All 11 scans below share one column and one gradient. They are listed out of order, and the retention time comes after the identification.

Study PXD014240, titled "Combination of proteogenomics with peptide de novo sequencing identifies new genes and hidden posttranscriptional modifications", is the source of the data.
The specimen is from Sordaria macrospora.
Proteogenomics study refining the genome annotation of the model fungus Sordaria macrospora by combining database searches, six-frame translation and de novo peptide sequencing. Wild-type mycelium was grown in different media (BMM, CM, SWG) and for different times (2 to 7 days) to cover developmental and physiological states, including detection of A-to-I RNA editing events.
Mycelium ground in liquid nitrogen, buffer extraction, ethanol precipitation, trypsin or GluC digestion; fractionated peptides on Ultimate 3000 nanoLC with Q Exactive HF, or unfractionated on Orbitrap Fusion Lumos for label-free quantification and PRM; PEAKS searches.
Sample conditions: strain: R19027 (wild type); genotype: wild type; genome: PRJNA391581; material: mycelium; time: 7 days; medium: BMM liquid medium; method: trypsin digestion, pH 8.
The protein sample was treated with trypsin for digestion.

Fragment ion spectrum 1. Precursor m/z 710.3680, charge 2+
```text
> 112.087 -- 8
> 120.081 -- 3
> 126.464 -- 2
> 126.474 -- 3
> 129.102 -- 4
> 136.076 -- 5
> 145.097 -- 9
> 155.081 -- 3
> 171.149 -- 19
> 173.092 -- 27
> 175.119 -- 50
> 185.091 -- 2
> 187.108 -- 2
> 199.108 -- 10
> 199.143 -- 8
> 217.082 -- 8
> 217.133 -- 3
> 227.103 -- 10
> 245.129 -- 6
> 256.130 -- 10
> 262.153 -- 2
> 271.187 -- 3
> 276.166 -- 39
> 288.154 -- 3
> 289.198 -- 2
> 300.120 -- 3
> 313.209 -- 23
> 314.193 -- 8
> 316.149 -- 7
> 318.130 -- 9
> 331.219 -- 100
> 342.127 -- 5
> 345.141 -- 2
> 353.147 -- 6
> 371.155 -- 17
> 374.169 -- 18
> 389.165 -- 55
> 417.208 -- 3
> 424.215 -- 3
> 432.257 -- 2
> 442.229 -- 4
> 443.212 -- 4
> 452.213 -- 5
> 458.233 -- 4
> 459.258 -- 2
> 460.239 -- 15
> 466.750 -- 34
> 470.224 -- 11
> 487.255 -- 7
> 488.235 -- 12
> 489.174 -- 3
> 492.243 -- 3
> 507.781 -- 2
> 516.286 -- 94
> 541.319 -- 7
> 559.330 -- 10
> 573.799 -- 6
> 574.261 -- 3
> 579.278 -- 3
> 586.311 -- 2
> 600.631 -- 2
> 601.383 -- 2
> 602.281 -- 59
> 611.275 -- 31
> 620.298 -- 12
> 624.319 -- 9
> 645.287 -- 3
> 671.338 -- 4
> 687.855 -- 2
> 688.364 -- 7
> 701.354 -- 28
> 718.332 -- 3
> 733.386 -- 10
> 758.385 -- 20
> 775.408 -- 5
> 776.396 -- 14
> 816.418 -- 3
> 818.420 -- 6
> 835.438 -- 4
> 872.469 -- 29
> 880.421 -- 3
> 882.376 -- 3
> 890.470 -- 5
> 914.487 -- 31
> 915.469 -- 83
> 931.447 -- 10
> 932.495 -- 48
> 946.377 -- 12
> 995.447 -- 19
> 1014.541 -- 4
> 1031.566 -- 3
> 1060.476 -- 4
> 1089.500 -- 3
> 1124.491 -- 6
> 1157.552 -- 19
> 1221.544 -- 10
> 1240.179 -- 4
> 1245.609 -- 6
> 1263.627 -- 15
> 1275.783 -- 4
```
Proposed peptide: ATTDVPFEIDRR
P(correct): 99%
Runners-up: -
Marked peaks:
112.087,R-NH3 immonium
120.081,F immonium
145.097,a2
155.081,b2-H2O
173.092,b2
175.119,y1
217.082,internal TD
217.133,internal PF-CO
245.129,internal PF
256.130,b3-H2O
300.120,internal TTD-H2O
313.209,y2-H2O
314.193,y2-NH3
316.149,internal TDV
318.130,internal TTD
331.219,y2
371.155,b4-H2O
374.169,internal PFE
389.165,b4
458.233,y7-NH3++
460.239,a5
466.750,y7++
470.224,b5-H2O
487.255,internal PFEI
488.235,b5
516.286,y8++
541.319,y4-H2O
559.330,y4
573.799,y9++
602.281,internal PFEID
624.319,y10++
671.338,y5-NH3
688.364,y5
701.354,prec-H2O++
758.385,internal PFEIDR
818.420,y6-NH3
835.438,y6
914.487,y7-H2O
915.469,y7-NH3
932.495,y7
1014.541,y8-NH3
1031.566,y8
1089.500,b10
1245.609,b11
Retention time: 38.0 min

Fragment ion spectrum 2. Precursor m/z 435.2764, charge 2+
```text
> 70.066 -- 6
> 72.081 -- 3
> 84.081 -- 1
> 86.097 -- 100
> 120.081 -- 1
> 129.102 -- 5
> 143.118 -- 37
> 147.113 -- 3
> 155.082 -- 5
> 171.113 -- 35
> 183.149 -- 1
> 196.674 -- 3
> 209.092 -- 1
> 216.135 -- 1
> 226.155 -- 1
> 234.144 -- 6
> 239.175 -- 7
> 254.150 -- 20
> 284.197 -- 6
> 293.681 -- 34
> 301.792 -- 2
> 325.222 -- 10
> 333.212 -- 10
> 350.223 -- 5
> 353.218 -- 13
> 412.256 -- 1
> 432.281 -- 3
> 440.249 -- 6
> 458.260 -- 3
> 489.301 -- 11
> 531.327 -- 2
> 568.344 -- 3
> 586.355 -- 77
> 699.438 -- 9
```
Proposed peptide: GLLPGVVSK
P(correct): 99%
Runners-up: -
Marked peaks:
70.066,P immonium
72.081,V immonium
84.081,K-NH3 immonium
86.097,L/I immonium
129.102,y1-H2O
143.118,a2
147.113,y1
155.082,internal PG
171.113,b2
216.135,y2-H2O
234.144,y2
254.150,internal PGV
284.197,b3
293.681,y6++
333.212,y3
350.223,y7++
353.218,internal PGVV
432.281,y4
440.249,internal PGVVS
489.301,y5
568.344,y6-H2O
586.355,y6
699.438,y7
Retention time: 42.6 min

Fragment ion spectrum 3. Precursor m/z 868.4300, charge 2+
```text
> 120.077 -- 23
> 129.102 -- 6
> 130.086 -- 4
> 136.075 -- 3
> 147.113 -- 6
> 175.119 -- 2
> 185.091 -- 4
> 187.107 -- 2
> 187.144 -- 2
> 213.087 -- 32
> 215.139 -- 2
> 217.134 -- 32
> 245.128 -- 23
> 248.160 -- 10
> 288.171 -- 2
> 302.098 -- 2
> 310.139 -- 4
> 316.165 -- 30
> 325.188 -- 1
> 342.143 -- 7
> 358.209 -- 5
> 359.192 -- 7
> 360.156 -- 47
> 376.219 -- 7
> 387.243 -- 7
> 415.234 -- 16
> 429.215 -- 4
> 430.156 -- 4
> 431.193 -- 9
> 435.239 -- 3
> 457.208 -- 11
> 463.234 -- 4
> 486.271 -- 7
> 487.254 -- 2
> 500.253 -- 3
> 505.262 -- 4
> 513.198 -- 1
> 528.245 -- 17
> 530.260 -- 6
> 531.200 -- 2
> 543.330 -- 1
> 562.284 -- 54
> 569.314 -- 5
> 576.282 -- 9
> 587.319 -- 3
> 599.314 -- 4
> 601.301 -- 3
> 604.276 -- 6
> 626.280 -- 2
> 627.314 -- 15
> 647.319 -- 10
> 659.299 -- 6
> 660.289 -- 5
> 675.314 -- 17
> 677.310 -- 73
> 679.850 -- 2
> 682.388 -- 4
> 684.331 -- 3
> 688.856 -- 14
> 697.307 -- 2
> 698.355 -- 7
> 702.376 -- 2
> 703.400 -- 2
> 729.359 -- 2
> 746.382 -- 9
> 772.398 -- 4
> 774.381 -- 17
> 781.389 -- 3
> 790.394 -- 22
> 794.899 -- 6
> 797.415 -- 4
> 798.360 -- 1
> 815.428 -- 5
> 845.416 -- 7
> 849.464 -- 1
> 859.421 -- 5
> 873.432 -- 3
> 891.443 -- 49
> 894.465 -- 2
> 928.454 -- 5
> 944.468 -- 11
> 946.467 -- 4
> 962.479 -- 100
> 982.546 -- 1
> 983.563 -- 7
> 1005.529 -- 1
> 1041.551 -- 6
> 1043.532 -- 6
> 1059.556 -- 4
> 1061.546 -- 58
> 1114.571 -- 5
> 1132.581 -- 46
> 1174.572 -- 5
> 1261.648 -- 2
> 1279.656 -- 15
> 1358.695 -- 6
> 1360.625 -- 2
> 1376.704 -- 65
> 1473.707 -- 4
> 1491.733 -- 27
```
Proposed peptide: FPDPFAVATIN[Deamidated]GEQTK
P(correct): 99%
Runners-up: -
Marked peaks:
129.102,y1-H2O
130.086,y1-NH3
147.113,y1
185.091,internal PD-CO
187.144,internal TI-CO
213.087,internal PD
215.139,internal TI
217.134,a2
245.128,b2
248.160,y2
302.098,internal N[Deamidated]GE
310.139,internal PDP
316.165,internal PFA
342.143,b3-H2O
358.209,y3-H2O
359.192,y3-NH3
360.156,b3
376.219,y3
415.234,internal PFAV
429.215,a4
430.156,internal N[Deamidated]GEQ
431.193,internal DPFA
457.208,b4
486.271,internal PFAVA
487.254,y4-H2O
505.262,y4
528.245,internal PDPFA
562.284,y5
576.282,a5
587.319,internal PFAVAT
604.276,b5
627.314,internal PDPFAV
647.319,a6
659.299,y6-H2O
660.289,y6-NH3
675.314,b6
677.310,y6
679.850,y13-H2O++
688.856,y13++
774.381,b7
790.394,y7
794.899,y15++
845.416,b8
859.421,prec-H2O++
873.432,y8-H2O
891.443,y8
928.454,b9-H2O
944.468,y9-H2O
946.467,b9
962.479,y9
1043.532,y10-H2O
1059.556,b10
1061.546,y10
1114.571,y11-H2O
1132.581,y11
1174.572,b11
1261.648,y12-H2O
1279.656,y12
1358.695,y13-H2O
1376.704,y13
1491.733,y14
Retention time: 75.0 min

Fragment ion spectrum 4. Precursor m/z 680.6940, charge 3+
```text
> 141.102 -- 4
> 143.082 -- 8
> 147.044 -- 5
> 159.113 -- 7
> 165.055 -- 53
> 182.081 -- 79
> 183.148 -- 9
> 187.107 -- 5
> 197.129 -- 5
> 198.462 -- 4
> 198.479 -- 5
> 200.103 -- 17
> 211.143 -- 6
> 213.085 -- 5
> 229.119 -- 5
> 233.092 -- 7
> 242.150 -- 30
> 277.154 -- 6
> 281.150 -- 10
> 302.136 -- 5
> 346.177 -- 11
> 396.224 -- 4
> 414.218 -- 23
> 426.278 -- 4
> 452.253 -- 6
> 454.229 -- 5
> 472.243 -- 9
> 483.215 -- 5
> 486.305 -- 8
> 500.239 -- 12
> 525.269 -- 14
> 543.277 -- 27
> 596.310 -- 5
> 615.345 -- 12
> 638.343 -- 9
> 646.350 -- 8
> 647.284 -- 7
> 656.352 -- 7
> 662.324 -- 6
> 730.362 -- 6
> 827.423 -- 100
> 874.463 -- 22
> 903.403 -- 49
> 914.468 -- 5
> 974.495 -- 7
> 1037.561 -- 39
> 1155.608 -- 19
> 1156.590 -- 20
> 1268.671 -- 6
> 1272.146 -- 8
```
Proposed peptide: AAVTEAIGSQNLLQIYSVY
P(correct): 99%
Runners-up: -
Marked peaks:
143.082,b2
182.081,y1
242.150,b3
281.150,y2
302.136,internal TEA
454.229,b5-H2O
472.243,b5
525.269,b6-H2O
543.277,b6
638.343,b7-H2O
656.352,b7
1155.608,b12
1268.671,b13
Retention time: 99.4 min

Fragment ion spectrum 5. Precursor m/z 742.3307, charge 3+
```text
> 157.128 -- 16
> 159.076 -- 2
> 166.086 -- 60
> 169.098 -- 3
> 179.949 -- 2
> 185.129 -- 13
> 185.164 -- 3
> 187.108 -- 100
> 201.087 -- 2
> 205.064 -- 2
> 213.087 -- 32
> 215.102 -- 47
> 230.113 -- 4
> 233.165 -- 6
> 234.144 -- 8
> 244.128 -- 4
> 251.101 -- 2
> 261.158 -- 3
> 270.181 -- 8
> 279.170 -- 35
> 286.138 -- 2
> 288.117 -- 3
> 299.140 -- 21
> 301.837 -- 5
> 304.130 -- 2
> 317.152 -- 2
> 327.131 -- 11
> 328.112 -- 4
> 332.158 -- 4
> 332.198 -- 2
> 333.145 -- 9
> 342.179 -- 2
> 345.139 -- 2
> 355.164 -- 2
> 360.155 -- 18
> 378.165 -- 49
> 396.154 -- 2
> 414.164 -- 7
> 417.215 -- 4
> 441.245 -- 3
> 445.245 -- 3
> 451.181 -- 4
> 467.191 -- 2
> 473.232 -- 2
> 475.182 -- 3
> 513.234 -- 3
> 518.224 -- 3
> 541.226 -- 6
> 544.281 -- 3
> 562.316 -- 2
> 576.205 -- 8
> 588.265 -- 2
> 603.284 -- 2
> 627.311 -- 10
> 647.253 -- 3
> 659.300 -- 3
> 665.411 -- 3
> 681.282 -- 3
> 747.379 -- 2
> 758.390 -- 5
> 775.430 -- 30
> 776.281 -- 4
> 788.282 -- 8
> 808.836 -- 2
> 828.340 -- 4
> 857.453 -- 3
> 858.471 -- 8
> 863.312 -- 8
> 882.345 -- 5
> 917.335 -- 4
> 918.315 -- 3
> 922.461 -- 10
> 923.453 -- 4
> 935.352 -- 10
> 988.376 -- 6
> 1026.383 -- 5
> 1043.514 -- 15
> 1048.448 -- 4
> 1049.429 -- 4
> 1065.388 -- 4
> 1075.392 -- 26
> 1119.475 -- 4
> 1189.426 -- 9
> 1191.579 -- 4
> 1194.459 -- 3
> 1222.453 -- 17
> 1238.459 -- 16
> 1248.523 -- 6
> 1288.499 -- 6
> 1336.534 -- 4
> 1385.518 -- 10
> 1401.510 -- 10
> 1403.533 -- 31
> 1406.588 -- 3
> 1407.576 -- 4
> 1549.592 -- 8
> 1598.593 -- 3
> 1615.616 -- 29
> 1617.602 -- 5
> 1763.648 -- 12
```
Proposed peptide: DVYYSAEGC[Carbamidomethyl]DKDPDFIAIF
P(correct): 99%
Runners-up: -
Marked peaks:
159.076,internal SA
166.086,y1
185.129,internal IA
187.108,a2
201.087,internal AE
213.087,internal DP
215.102,b2
244.128,internal DK
251.101,internal YS
261.158,y2-H2O
279.170,y2
288.117,internal SAE
299.140,internal YY-CO
327.131,internal YY
328.112,internal DPD
332.198,y3-H2O
345.139,internal SAEG
360.155,b3-H2O
378.165,b3
396.154,internal YYS-H2O
414.164,internal YYS
451.181,internal YSAE
475.182,internal DPDF
513.234,a4
541.226,b4
681.282,b6-H2O
828.340,b7
1385.518,b12-H2O
1403.533,b12
1598.593,b14-NH3
1615.616,b14
Retention time: 94.7 min

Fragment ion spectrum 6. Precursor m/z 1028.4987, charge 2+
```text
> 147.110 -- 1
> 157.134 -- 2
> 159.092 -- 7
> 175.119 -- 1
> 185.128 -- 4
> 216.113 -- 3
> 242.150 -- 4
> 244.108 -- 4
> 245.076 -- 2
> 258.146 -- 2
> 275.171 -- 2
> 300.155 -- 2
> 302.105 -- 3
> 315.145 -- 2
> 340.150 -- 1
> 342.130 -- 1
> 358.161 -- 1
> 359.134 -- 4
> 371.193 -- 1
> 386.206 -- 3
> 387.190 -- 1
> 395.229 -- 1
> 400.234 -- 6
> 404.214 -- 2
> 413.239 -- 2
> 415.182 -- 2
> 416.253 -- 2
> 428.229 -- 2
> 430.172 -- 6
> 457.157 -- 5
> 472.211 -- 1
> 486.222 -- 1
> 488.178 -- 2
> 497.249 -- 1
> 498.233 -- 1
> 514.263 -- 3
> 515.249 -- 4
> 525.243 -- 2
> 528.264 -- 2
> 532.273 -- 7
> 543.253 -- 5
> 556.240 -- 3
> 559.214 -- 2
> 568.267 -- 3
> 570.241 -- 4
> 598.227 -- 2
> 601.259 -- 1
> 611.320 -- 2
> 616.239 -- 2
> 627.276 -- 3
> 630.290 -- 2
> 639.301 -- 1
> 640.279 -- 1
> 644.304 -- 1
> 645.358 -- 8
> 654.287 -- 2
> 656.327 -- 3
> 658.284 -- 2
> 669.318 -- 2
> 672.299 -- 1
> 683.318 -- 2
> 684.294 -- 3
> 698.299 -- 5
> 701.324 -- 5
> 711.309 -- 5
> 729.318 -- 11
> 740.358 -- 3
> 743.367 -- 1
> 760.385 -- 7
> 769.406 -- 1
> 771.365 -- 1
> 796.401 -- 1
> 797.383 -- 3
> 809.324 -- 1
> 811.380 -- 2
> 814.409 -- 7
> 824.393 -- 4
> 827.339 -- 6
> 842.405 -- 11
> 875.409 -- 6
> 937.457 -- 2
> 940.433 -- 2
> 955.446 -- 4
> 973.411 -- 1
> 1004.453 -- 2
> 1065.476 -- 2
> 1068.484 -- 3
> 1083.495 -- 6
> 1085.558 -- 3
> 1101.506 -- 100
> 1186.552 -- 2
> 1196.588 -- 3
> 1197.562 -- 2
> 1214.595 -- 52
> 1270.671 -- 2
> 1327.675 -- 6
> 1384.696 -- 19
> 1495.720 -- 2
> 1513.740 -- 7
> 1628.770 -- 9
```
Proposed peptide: IAGWDEGILPEDDIQEQK
P(correct): 99%
Runners-up: -
Marked peaks:
157.134,a2
159.092,W immonium
185.128,b2
216.113,internal GW-CO
242.150,b3
244.108,internal GW
245.076,internal DE
258.146,y2-NH3
275.171,y2
300.155,internal EGI
315.145,internal AGW
342.130,internal PED
359.134,internal GWD
371.193,internal IQE
386.206,y3-H2O
387.190,y3-NH3
400.234,a4
404.214,y3
413.239,internal EGIL
415.182,internal DEGI
428.229,b4
430.172,internal AGWD
457.157,internal PEDD
486.222,internal DIQE
488.178,internal GWDE
514.263,y4-H2O
515.249,y4-NH3
525.243,b5-H2O
532.273,y4
543.253,b5
570.241,internal PEDDI
644.304,a6
645.358,y5
654.287,b6-H2O
672.299,b6
698.299,internal PEDDIQ
701.324,a7
711.309,b7-H2O
729.318,b7
760.385,y6
814.409,a8
824.393,b8-H2O
842.405,b8
875.409,y7
1004.453,y8
1083.495,y9-H2O
1101.506,y9
1196.588,y10-H2O
1197.562,y10-NH3
1214.595,y10
1327.675,y11
1384.696,y12
1495.720,y13-H2O
1513.740,y13
1628.770,y14
Retention time: 68.6 min

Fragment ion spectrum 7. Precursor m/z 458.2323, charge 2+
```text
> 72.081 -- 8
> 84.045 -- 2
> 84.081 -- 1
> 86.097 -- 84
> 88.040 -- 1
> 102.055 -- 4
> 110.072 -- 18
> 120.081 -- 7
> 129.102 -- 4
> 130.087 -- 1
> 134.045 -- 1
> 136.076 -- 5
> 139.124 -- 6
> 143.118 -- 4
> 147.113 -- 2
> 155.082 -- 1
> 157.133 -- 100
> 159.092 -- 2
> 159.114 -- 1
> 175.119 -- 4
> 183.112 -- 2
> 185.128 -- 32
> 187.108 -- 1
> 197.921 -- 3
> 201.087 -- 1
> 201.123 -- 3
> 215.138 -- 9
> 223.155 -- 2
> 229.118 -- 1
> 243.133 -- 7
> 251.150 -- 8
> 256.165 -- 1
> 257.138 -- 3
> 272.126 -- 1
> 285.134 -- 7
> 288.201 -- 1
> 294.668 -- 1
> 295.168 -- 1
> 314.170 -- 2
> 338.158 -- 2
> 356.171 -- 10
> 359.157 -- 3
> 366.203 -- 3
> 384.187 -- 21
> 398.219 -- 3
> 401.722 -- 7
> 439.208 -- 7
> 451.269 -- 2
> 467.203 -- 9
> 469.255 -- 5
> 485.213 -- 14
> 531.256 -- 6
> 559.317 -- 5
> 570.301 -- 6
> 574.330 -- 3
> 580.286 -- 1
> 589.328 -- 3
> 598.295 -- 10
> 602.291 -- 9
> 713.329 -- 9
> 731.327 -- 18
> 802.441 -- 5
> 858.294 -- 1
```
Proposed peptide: ALEAFHLD
P(correct): 98%
Runners-up: -
Marked peaks:
84.045,E-H2O immonium
86.097,L/I immonium
88.040,D immonium
102.055,E immonium
110.072,H immonium
120.081,F immonium
134.045,y1
157.133,a2
185.128,b2
201.087,internal EA
215.138,internal LE-CO
223.155,internal HL-CO
229.118,y2-H2O
243.133,internal LE
251.150,internal HL
257.138,internal FH-CO
285.134,internal FH
314.170,b3
356.171,internal AFH
384.187,y3
398.219,internal FHL
469.255,internal AFHL
485.213,internal EAFH
531.256,y4
602.291,y5
713.329,y6-H2O
731.327,y6
Retention time: 46.5 min

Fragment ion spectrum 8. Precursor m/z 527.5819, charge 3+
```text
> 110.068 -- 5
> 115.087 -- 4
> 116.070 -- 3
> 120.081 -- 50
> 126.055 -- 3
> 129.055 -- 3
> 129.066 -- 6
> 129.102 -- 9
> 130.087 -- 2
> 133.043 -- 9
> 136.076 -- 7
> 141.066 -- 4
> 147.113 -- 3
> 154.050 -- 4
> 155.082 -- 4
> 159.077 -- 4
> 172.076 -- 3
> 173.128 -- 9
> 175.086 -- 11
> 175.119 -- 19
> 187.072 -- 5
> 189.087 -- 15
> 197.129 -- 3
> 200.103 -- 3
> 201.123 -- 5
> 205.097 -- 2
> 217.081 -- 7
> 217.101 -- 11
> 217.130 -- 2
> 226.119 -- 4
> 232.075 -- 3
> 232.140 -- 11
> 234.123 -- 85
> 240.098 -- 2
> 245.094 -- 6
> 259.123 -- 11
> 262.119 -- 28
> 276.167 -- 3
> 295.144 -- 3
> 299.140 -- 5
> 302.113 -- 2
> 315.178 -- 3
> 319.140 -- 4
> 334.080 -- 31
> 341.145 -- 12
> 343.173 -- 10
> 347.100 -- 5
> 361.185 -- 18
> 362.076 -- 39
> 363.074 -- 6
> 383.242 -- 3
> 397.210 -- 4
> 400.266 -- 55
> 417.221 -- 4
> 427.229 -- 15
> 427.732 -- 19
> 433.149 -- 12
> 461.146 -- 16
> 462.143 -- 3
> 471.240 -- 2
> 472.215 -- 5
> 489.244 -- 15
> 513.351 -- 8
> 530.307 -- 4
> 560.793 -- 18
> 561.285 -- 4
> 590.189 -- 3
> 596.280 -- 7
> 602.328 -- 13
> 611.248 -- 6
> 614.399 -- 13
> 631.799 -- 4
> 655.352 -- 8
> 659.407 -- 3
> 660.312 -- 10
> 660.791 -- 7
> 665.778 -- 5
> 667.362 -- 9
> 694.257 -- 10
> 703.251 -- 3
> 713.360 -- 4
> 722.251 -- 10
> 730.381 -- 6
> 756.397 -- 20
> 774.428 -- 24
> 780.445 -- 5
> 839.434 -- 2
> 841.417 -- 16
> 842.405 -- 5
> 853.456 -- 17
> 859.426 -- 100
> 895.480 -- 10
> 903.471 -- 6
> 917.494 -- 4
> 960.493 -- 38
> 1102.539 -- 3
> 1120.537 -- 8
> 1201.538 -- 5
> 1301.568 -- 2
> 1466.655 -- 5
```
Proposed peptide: NFGAAC[Carbamidomethyl]GEC[Carbamidomethyl]TIPKR
P(correct): 99%
Runners-up: -
Marked peaks:
120.081,F immonium
133.043,C(cam) immonium
175.119,y1
200.103,internal GAA
234.123,a2
245.094,b2-NH3
262.119,b2
302.113,b3-NH3
319.140,b3
347.100,internal C[Carbamidomethyl]GE
383.242,y3-NH3
400.266,y3
513.351,y4
596.280,y10++
614.399,y5
631.799,y11++
660.312,y12++
774.428,y6
903.471,y7
960.493,y8
Retention time: 21.3 min

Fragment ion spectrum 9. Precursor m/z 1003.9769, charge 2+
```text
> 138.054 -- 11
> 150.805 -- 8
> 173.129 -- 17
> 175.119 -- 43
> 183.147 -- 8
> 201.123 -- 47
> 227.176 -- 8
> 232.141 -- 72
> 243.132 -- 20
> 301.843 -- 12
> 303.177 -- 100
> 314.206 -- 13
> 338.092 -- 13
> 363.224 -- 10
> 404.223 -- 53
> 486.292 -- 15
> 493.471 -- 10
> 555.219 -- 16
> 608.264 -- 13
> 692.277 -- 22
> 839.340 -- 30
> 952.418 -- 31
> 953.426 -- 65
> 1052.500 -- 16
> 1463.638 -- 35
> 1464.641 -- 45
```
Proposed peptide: SLLETPDEAVLFHC[Trioxidation]TAGR
P(correct): 90%
Runners-up: -
Marked peaks:
173.129,a2
175.119,y1
201.123,b2
227.176,internal LL
232.141,y2
243.132,internal LE
303.177,y3
314.206,b3
404.223,y4
555.219,y5
692.277,y6
839.340,y7
952.418,y8
1463.638,y13
1464.641,y13 isotope
Retention time: 70.5 min

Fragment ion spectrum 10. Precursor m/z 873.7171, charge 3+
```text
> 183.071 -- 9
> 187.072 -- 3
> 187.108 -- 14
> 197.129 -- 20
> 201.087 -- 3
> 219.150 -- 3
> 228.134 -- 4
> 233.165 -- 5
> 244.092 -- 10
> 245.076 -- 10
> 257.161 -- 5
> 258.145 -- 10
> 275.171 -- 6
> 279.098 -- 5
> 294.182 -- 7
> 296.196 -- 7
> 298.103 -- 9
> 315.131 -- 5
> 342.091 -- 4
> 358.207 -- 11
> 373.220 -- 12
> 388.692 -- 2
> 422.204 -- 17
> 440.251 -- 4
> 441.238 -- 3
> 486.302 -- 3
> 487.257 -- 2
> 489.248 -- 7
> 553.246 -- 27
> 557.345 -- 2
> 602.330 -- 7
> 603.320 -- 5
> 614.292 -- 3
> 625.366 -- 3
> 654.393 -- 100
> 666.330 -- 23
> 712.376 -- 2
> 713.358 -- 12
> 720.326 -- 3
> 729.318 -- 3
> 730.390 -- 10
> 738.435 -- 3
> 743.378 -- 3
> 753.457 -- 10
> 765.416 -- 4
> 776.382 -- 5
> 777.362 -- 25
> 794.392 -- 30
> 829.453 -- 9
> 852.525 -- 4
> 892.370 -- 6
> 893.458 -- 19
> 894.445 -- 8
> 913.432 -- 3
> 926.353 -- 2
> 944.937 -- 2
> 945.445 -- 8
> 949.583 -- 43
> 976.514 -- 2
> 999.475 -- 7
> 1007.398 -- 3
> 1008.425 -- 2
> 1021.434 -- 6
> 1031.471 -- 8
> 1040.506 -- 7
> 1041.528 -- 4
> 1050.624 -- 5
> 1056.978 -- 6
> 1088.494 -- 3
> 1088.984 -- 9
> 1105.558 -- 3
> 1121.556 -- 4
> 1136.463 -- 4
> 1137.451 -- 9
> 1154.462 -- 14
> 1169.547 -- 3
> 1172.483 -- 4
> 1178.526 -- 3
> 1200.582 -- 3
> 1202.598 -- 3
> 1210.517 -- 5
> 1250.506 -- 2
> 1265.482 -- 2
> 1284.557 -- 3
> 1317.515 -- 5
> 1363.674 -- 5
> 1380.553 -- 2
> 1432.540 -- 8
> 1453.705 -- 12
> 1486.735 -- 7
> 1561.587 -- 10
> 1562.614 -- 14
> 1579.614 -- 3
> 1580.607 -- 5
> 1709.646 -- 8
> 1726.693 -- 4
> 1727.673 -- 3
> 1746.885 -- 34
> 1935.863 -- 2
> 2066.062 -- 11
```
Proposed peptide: EADQDGDGRIDYN[Deamidated]EFVQLMM[Oxidation]QK
P(correct): 95%
Runners-up: -
Marked peaks:
201.087,b2
257.161,y2-H2O
258.145,y2-NH3
275.171,y2
298.103,b3-H2O
315.131,internal ADQ
358.207,y3-CH4SO
422.204,y3
489.248,y4-CH4SO
553.246,y4
602.330,y5-CH4SO
666.330,y5
730.390,y6-CH4SO
777.362,y6-NH3
794.392,y6
893.458,y7
926.353,b9-H2O
1088.494,y18++
1154.462,b11-H2O
1172.483,b11
1561.587,b14-H2O
1579.614,b14
1580.607,b14 isotope
1709.646,b15-NH3
1726.693,b15
Retention time: 77.5 min

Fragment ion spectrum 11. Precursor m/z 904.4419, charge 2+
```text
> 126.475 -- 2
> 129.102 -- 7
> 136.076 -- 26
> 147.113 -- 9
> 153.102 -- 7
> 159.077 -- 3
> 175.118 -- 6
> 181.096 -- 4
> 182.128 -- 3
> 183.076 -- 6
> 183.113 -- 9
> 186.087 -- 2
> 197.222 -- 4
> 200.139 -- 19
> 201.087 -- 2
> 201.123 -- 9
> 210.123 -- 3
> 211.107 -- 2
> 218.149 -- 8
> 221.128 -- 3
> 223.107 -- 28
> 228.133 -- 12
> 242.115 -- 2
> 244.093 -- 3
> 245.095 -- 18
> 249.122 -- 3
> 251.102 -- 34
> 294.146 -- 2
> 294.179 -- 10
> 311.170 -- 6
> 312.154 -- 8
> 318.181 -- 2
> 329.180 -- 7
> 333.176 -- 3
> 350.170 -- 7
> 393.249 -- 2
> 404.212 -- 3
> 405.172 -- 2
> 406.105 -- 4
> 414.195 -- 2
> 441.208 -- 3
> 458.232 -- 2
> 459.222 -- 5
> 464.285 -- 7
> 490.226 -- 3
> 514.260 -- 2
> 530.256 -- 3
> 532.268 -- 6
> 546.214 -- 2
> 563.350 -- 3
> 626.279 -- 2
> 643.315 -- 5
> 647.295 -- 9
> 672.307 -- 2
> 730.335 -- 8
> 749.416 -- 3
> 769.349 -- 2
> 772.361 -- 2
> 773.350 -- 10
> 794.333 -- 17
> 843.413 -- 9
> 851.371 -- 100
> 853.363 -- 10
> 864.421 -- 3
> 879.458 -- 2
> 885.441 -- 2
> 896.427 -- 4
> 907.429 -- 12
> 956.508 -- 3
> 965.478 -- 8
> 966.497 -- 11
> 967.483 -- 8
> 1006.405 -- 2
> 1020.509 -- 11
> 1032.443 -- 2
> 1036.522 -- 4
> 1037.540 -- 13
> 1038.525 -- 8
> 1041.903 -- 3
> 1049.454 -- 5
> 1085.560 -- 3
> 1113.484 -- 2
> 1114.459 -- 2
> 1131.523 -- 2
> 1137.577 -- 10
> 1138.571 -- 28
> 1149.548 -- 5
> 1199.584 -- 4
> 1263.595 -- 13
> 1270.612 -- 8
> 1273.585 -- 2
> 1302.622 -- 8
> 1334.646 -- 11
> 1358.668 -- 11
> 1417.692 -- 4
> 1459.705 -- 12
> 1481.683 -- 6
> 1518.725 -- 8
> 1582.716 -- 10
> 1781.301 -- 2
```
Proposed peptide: SYVTGYTASQ[Deamidated]ADVAVFK
P(correct): 95%
Runners-up: -
Marked peaks:
129.102,y1-H2O
136.076,Y immonium
147.113,y1
223.107,a2
251.102,b2
294.179,y2
318.181,internal AVF
350.170,b3
393.249,y3
464.285,y4
490.226,b5-H2O
563.350,y5
749.416,y7
772.361,b7
965.478,y9
1036.522,y10
1113.484,b11-NH3
1137.577,y11
Retention time: 58.3 min